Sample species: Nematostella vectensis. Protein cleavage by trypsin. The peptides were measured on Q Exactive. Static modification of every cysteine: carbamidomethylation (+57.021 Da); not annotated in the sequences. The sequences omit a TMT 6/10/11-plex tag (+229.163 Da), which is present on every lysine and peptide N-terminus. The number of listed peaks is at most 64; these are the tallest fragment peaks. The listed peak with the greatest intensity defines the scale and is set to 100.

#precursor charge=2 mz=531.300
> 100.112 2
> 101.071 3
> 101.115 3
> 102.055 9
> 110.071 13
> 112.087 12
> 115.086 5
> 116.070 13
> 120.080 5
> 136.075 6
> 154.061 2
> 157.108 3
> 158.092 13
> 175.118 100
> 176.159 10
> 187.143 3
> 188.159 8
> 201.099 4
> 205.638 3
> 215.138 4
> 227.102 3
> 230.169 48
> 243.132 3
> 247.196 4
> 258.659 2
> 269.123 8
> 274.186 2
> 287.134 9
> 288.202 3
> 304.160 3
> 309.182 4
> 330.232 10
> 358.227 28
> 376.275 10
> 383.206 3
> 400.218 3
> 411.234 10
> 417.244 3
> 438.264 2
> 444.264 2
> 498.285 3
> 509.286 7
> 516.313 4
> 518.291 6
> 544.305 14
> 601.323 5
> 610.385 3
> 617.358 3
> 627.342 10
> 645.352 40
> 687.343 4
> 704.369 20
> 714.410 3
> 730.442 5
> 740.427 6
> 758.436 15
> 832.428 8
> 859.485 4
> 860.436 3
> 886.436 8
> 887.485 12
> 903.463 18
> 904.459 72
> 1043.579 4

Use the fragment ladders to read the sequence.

From precursor m/z 531.300 and charge 2+, the neutral mass comes to 1060.585 Da.

We read the y series from the C-terminus, starting from water plus a proton (19.018):
y1 175.118: +156.100 = R
y2 304.160: +129.042 = E
y3 417.244: +113.084 = L/I
y4 516.313: +99.069 = V
y6 704.369: +188.056 = possibly G + M (order not shown)
Gap from the last y ion to MH+: 357.22 = Q with the terminal +229.16

In the b series, reading runs from the N-terminus and begins at a proton (1.007):
b1 358.227: +357.220 = Q with the terminal +229.16
b 645.352: +287.125 = possibly M + R, or T + W (order not shown)
b 758.436: +113.084 = L/I
b 887.485: +129.049 = E
Spacing between the final b ion and MH+ minus water: 156.10 = R

These singly charged ions give only part of the sequence: Q<gap 188.056>VLER. Each L may be isoleucine.

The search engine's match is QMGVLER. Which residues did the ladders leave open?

MG weighs 188.062, for the gap of 188.056.
Peptide mass: 1060.590 Da (calculated).

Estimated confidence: 0.95
Fragment assignments:
imm. Q	101.071
imm. E	102.055
imm. R-NH3	112.087
y1-H2O	157.108
y1-NH3	158.092
y1	175.118
internal-LE-CO	215.138
cleaved tag	230.169
internal-LE	243.132
y4^2	258.659
y2-NH3	287.134
y2	304.160
a1	330.232
b1	358.227
y3-NH3	400.218
y3	417.244
y4	516.313
a3	518.291
a4	617.358
b4-H2O	627.342
b4	645.352
y6-NH3	687.343
y6	704.369
a5	730.442
b5-H2O	740.427
b5	758.436
a6	859.485
b6	887.485